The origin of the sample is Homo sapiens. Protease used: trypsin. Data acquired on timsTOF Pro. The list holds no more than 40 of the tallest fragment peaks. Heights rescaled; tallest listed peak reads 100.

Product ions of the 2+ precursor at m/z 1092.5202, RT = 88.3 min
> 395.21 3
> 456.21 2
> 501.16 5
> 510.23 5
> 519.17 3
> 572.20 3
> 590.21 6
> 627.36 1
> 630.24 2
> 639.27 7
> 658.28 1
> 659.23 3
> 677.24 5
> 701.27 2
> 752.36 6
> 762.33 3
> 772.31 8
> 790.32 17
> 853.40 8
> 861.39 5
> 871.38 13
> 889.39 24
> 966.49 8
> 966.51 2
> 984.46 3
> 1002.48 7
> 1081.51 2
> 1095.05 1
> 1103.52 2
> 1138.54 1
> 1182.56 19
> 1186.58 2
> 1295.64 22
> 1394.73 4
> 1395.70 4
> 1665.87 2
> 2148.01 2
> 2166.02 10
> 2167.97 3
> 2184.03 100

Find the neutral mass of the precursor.
Mass (neutral) 2183.026 Da, computed as (m/z − 1.00728) × 2.

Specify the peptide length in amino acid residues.
21 amino acid residues.

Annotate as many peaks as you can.
395.21  y3 +YGR
510.23  y4 +D
639.27  y5 +E
752.36  y6 +L
853.40  y7 +T
966.49  y8 +L
1081.51  y9 +D
1182.56  y10 +T
1295.64  y11 +I
1394.73  y12 +V
1665.87  y15 +ASL
519.17  b6
590.21  b7 +A
677.24  b8 +S
790.32  b9 +L
889.39  b10 +V
1002.48  b11 +I
1103.52  b12 +T
501.16  b6-H2O
572.20  b7-H2O
659.23  b8-H2O
772.31  b9-H2O
871.38  b10-H2O
984.46  b11-H2O
762.33  a9
861.39  a10
2184.03  prec

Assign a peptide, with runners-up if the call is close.
  GGSDSDASLVITDLTLEDYGR, 0.99

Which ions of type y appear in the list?
y3, y4, y5, y6, y7, y8, y9, y10, y11, y12 and y15.

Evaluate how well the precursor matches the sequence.
Referenced to the computed m/z of 1092.5188, the error is +1.3 ppm.

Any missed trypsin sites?
No, none.

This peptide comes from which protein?
Hyaluronan and proteoglycan link protein 1 (HAPLN1, P10915), residues 116 to 136.